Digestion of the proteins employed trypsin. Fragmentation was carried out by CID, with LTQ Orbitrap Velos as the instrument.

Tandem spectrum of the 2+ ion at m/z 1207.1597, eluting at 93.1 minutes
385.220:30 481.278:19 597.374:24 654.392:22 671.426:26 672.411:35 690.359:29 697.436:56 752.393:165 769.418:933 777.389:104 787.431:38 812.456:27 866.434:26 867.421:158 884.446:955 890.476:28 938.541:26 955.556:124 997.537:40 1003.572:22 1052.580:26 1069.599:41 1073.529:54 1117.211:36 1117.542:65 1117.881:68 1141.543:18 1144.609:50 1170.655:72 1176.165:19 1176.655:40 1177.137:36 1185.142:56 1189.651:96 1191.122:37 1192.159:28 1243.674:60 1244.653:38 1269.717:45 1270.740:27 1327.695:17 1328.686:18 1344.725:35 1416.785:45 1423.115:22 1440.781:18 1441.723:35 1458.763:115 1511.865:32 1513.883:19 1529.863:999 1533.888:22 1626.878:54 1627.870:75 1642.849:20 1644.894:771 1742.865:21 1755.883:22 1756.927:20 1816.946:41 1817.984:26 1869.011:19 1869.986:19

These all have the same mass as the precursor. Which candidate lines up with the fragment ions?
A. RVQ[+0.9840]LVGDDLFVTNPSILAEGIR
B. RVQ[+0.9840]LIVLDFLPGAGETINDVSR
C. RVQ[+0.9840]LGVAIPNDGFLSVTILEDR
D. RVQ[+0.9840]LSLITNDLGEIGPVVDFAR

RVQ[+0.9840]LVGDDLFVTNPSILAEGIR (A).

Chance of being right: 0.95
Marked peaks:
| m/z | ion |
|---|---|
| 385.220 | b3 |
| 481.278 | b4-NH3 |
| 597.374 | b5 |
| 654.392 | b6 |
| 752.393 | b7-NH3 |
| 769.418 | b7 |
| 866.434 | b8-H2O |
| 867.421 | b8-NH3 |
| 884.446 | b8 |
| 938.541 | y9-NH3 |
| 955.556 | y9 |
| 997.537 | b9 |
| 1052.580 | y10-NH3 |
| 1069.599 | y10 |
| 1144.609 | b10 |
| 1170.655 | y11 |
| 1243.674 | b11 |
| 1269.717 | y12 |
| 1327.695 | b12-NH3 |
| 1344.725 | b12 |
| 1416.785 | y13 |
| 1441.723 | b13-NH3 |
| 1458.763 | b13 |
| 1511.865 | y14-H2O |
| 1529.863 | y14 |
| 1626.878 | y15-H2O |
| 1627.870 | y15-NH3 |
| 1642.849 | b15 |
| 1644.894 | y15 |
| 1816.946 | y17 |
| 1869.011 | b17 |